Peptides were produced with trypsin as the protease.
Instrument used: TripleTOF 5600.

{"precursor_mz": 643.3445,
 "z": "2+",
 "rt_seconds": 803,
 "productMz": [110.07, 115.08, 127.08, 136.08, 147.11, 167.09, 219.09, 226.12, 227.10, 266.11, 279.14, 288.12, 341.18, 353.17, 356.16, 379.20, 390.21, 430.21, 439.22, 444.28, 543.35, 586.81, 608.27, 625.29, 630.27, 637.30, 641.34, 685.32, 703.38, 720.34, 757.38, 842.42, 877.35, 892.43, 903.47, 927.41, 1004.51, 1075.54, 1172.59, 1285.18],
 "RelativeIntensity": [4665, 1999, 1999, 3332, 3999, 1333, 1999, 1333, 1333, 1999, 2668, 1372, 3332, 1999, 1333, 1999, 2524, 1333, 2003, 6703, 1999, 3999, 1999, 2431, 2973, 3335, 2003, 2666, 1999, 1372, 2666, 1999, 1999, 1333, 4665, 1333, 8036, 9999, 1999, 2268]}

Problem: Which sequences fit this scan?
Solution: IPATAEC[Carbamidomethyl]VPSIK
Probability correct: 99%

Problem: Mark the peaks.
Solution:
y1	147.11
y4	444.28
y5	543.35
y6	703.38
y8	903.47
y9	1004.51
y10	1075.54
y11	1172.59
y11++	586.81
b8	842.42
internal PATA	341.18

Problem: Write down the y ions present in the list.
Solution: y1, y4, y5, y6, y8, y9, y10 and y11.

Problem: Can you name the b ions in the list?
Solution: b8.